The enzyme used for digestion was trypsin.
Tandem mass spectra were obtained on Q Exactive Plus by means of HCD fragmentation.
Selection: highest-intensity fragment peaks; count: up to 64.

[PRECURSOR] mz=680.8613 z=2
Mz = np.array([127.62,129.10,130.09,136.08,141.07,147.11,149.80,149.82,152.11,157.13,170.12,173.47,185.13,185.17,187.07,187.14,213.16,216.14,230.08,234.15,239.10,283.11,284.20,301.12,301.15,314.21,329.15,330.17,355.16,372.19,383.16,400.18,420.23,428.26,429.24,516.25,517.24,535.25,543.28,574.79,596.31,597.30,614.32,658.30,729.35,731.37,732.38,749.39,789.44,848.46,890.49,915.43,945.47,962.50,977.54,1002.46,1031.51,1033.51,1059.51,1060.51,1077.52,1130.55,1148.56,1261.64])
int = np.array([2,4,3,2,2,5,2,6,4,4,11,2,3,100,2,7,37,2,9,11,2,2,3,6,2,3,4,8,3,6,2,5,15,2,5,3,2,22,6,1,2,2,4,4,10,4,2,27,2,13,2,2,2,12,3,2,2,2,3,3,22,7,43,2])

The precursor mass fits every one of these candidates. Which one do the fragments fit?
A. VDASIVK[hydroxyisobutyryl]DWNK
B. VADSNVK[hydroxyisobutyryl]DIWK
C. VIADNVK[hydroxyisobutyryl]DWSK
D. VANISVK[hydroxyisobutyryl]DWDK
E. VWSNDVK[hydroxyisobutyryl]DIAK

C

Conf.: highly likely, 90%
Fragment annotation: 129.10 y1-H2O, 130.09 y1-NH3, 147.11 y1, 157.13 int IA-CO, 185.13 int IA, 185.17 a2, 187.07 int AD, 213.16 b2, 216.14 y2-H2O, 230.08 int DN, 234.15 y2, 284.20 b3, 301.12 int ADN, 314.21 int VK[hydroxyisobutyryl], 329.15 int DNV, 330.17 int K[hydroxyisobutyryl]D, 400.18 int ADNV, 420.23 y3, 429.24 int VK[hydroxyisobutyryl]D, 516.25 int K[hydroxyisobutyryl]DW, 517.24 y4-H2O, 535.25 y4, 543.28 int DNVK[hydroxyisobutyryl], 574.79 y9++, 731.37 y5-H2O, 749.39 y5, 848.46 y6, 945.47 y7-NH3, 962.50 y7, 1059.51 y8-H2O, 1060.51 y8-NH3, 1077.52 y8, 1130.55 y9-H2O, 1148.56 y9